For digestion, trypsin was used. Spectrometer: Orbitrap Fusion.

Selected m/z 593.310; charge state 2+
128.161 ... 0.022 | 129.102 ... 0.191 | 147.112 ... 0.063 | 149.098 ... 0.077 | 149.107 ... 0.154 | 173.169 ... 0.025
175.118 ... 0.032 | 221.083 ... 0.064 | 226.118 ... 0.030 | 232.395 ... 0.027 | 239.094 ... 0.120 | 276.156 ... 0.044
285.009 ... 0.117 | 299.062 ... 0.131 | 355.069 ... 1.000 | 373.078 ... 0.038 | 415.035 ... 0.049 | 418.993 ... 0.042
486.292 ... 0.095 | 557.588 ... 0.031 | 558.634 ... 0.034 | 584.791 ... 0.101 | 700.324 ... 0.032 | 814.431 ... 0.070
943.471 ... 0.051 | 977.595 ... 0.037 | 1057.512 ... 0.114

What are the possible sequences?
KNEAEQPLEK (almost certain)

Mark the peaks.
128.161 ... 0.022 [?] | 129.102 ... 0.191 [y1-H2O] | 147.112 ... 0.063 [y1] | 149.098 ... 0.077 [?] | 149.107 ... 0.154 [?] | 173.169 ... 0.025 [?]
175.118 ... 0.032 [?] | 221.083 ... 0.064 [?] | 226.118 ... 0.030 [b2-NH3] | 232.395 ... 0.027 [?] | 239.094 ... 0.120 [?] | 276.156 ... 0.044 [y2]
285.009 ... 0.117 [?] | 299.062 ... 0.131 [?] | 355.069 ... 1.000 [?] | 373.078 ... 0.038 [?] | 415.035 ... 0.049 [?] | 418.993 ... 0.042 [?]
486.292 ... 0.095 [y4] | 557.588 ... 0.031 [?] | 558.634 ... 0.034 [?] | 584.791 ... 0.101 [parent-NH3(2+)] | 700.324 ... 0.032 [b6] | 814.431 ... 0.070 [y7]
943.471 ... 0.051 [y8] | 977.595 ... 0.037 [?] | 1057.512 ... 0.114 [y9]

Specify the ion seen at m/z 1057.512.
The signal at m/z 1057.512 corresponds to y9, namely the last 9 residues (NEAEQPLEK), charge 1+.

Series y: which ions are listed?
y1, y2, y4, y7, y8 and y9.